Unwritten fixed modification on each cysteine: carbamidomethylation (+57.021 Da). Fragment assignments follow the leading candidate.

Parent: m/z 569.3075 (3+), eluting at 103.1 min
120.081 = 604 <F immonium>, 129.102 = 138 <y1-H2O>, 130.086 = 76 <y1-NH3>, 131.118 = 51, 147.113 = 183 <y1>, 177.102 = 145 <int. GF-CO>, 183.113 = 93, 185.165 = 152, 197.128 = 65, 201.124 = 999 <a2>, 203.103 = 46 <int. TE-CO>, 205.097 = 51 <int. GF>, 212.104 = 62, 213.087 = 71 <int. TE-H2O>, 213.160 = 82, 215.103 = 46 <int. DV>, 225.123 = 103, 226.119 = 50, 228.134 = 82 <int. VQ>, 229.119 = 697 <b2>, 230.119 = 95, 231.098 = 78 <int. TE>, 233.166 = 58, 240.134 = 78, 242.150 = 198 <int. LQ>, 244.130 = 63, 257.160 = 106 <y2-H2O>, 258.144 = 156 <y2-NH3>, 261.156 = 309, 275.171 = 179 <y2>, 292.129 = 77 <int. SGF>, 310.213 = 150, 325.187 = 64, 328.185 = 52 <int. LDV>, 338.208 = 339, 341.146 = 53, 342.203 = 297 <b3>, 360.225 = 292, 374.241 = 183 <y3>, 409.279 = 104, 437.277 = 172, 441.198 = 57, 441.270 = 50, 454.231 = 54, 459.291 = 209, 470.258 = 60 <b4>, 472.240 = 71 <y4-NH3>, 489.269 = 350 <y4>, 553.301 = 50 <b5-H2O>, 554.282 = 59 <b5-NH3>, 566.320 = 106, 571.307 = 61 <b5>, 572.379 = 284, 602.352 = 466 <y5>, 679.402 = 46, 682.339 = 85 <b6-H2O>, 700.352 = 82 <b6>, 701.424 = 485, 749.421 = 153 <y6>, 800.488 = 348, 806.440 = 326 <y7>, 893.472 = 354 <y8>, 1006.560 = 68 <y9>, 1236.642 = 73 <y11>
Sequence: DLLQTELSGFLDVQK 0.99
Matched intensity: 62%
Backbone bonds with an ion: 13 of 14
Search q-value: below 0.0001
Protein's organism: Mus musculus

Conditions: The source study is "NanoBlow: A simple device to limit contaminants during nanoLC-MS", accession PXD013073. Sample source (organism): Mus musculus. Enzymatic digestion was performed using trypsin. Fragment spectra were generated by HCD and measured on Q Exactive.